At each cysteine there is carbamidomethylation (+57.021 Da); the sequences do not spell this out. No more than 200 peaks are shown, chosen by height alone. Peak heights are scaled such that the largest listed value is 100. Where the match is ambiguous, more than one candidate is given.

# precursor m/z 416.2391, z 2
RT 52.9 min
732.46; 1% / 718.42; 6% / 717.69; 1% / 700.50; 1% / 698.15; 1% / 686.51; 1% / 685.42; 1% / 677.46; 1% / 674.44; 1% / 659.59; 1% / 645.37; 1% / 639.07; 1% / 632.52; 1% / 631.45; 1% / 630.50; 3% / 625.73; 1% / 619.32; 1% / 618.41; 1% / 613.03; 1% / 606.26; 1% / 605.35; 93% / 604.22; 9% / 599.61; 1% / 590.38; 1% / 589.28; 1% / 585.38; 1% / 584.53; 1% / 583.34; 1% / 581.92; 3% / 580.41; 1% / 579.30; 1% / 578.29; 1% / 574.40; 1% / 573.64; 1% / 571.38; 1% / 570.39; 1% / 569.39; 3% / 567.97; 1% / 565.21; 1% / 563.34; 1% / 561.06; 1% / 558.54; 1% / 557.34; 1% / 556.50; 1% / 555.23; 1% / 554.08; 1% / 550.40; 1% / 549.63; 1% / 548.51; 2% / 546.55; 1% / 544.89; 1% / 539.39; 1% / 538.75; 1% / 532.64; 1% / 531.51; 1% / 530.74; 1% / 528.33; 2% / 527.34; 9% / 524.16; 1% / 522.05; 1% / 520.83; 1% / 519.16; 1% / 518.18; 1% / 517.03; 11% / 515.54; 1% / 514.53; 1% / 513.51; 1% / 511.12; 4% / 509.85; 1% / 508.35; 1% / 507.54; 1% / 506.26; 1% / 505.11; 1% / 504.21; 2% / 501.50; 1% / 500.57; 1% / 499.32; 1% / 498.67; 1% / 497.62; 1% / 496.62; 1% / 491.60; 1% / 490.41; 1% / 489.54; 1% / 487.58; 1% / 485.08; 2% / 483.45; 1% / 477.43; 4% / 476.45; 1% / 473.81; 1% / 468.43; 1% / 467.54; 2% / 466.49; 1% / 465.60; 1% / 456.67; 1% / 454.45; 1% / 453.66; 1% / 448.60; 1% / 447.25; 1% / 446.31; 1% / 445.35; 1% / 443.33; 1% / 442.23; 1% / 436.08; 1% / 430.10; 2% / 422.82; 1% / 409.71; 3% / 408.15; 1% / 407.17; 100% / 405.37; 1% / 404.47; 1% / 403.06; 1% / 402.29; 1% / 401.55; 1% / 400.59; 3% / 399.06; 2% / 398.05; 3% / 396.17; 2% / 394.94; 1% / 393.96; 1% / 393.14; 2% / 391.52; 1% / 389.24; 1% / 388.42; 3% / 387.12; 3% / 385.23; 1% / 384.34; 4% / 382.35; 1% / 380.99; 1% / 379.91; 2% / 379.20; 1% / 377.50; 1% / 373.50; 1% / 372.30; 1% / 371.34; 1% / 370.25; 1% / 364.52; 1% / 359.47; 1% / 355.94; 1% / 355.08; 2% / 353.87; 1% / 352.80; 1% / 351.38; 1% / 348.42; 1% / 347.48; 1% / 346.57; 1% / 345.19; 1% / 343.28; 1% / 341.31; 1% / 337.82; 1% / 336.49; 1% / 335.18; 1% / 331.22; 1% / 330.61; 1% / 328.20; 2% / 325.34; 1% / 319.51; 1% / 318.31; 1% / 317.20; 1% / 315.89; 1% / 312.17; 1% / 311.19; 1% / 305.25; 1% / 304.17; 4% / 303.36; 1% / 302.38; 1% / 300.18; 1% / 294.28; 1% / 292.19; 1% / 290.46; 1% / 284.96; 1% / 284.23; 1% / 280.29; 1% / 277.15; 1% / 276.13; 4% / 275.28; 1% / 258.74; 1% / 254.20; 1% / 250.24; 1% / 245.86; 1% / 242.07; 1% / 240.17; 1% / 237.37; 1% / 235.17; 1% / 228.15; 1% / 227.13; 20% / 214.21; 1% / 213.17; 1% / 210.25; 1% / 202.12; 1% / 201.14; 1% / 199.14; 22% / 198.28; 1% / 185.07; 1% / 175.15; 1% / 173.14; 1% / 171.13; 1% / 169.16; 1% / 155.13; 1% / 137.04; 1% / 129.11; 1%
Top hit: LISYAEK[Label:13C(6)15N(2)]
Confidence: 0.80
Other candidates: none close
Peak identities: 199.14 a2 | 227.13 b2 | 355.08 y3 | 355.94 y3 13C | 407.17 p-H2O++ | 477.43 b4 | 605.35 y5 | 606.26 y5 13C | 718.42 y6

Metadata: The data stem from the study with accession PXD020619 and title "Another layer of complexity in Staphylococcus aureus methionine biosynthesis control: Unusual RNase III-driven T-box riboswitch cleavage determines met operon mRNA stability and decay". Source organism: Staphylococcus aureus subsp. aureus str. Newman. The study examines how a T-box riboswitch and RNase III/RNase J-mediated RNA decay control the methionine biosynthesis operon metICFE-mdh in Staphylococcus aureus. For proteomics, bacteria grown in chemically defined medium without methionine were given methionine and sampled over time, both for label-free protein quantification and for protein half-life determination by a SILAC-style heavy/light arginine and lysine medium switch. Digestion enzyme: trypsin. Fragmentation technique: CID. MS2 resolution: low (0.5 m/z tolerance).